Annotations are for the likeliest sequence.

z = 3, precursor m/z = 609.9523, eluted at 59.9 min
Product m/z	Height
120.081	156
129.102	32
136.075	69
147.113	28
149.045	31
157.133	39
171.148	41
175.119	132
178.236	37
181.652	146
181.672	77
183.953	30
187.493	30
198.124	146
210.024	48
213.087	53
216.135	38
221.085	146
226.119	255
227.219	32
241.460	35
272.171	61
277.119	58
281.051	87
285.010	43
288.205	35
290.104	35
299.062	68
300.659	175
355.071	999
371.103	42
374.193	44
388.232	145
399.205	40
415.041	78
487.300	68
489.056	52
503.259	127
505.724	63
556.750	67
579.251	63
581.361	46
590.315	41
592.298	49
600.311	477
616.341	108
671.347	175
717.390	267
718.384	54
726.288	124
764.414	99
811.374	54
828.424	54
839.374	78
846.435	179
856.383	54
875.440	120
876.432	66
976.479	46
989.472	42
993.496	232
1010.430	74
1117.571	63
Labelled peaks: 175.119 (y1), 388.232 (y4), 503.259 (y5), 600.311 (y6), 300.659 (y6++), 671.347 (y7), 875.440 (y9), 989.472 (y10), 579.251 (b5), 726.288 (b6), 839.374 (b7), 1010.430 (b9), 505.724 (b9++), 811.374 (a7), 120.081 (imm(F)), 136.075 (imm(Y))
Best match: SYRGDM(ox)INGFAPDAAAR - 99%
Molecular formula: C77H118N24O26S
Calculated monoisotopic mass: 1826.8370 Da
Matched intensity: 32%
Cleavages seen: 10 of 16
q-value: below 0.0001
Protein match: Phospho-2-dehydro-3-deoxyheptonate aldolase AroG (aroG, O53512)
Precursor neutral mass: 1826.835 Da

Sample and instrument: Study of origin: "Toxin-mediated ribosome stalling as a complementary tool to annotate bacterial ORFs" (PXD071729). Sample source (organism): Mycobacterium tuberculosis H37Rv. The enzyme used for digestion was trypsin. MS/MS acquired on Orbitrap Eclipse.